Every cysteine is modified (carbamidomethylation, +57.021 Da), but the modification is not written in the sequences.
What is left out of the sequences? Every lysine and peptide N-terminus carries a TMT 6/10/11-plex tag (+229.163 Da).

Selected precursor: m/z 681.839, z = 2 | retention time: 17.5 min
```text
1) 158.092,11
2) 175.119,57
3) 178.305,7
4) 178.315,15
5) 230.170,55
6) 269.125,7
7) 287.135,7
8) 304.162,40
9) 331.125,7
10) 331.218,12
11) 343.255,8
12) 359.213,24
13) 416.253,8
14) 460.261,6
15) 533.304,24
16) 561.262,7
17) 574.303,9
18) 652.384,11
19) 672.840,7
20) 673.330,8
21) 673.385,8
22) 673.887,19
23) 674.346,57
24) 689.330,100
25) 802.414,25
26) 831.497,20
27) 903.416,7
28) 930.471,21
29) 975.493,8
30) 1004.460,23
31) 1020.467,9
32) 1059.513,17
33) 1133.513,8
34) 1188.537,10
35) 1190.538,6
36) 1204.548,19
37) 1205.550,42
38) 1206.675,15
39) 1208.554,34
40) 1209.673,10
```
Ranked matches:
* ETNDIQEER (99%)
Modifications: only the fixed ones | Calculated mass: 1361.6626 Da | Cleavages seen: 8 of 8
Peak identities:
```text
1) 158.092,11 [y(1)-NH3]
2) 175.119,57 [y(1)]
3) 178.305,7 [?]
4) 178.315,15 [?]
5) 230.170,55 [intact tag]
6) 269.125,7 [?]
7) 287.135,7 [y(2)-NH3]
8) 304.162,40 [y(2)]
9) 331.125,7 [internal-TND]
10) 331.218,12 [a(1)]
11) 343.255,8 [?]
12) 359.213,24 [b(1)]
13) 416.253,8 [?]
14) 460.261,6 [b(2)]
15) 533.304,24 [?]
16) 561.262,7 [y(4)]
17) 574.303,9 [b(3)]
18) 652.384,11 [?]
19) 672.840,7 [parent-H2O++]
20) 673.330,8 [parent-NH3++]
21) 673.385,8 [?]
22) 673.887,19 [?]
23) 674.346,57 [y(5)]
24) 689.330,100 [b(4)]
25) 802.414,25 [b(5)]
26) 831.497,20 [?]
27) 903.416,7 [y(7)]
28) 930.471,21 [b(6)]
29) 975.493,8 [?]
30) 1004.460,23 [y(8)]
31) 1020.467,9 [?]
32) 1059.513,17 [b(7)]
33) 1133.513,8 [?]
34) 1188.537,10 [?]
35) 1190.538,6 [?]
36) 1204.548,19 [?]
37) 1205.550,42 [?]
38) 1206.675,15 [?]
39) 1208.554,34 [?]
40) 1209.673,10 [?]
```

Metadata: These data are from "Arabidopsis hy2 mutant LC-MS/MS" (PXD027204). The sample was taken from Arabidopsis thaliana. The study asks how the phytochromobilin synthase gene HY2 takes part in the salt stress response of Arabidopsis. Seedlings of wild type (Col-4) and the hy2 mutant were treated with 200 mM NaCl or water (mock) for 5 h. Proteins were compared by TMT6-labelled quantitative proteomics with peptide pre-fractionation. The protease here was trypsin. Run on Orbitrap Fusion Lumos, fragmented with HCD.